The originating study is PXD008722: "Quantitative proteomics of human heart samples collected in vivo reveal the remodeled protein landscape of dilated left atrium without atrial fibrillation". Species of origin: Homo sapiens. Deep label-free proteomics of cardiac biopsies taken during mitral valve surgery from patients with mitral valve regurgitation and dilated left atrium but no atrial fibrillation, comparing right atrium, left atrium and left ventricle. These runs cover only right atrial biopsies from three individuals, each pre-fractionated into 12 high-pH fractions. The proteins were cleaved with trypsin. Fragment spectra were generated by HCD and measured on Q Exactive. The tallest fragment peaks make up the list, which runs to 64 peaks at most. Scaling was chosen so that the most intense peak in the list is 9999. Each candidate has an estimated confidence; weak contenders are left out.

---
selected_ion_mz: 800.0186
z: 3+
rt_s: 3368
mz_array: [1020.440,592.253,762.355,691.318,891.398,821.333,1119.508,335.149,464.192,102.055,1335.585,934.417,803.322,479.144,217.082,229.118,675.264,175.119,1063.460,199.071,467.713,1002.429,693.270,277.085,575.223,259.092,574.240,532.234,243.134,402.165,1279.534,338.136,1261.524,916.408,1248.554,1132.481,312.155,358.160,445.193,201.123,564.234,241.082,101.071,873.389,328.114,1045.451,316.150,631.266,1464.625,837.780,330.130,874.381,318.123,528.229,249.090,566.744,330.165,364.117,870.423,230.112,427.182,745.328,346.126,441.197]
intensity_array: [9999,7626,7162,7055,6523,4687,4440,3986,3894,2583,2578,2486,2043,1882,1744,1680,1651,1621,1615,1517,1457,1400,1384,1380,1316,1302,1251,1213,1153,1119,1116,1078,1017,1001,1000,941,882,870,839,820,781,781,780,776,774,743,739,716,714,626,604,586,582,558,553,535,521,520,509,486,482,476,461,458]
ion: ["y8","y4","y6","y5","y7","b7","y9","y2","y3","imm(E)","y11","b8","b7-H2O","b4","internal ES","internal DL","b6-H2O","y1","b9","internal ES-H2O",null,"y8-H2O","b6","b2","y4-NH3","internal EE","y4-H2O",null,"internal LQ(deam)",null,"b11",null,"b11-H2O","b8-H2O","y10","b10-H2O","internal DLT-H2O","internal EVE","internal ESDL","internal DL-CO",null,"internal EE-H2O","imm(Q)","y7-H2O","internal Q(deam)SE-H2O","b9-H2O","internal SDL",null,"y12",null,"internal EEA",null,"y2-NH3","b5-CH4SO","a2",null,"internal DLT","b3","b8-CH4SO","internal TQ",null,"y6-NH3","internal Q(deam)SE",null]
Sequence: M(ox)ESDLTQLQ(deam)SEVEEAVQEC(cam)R 99%
Modifications: oxidation on M1, deamidation on Q9 and carbamidomethylation on C19; Theoretical neutral mass: 2397.0312 Da; Error: +1.2 ppm; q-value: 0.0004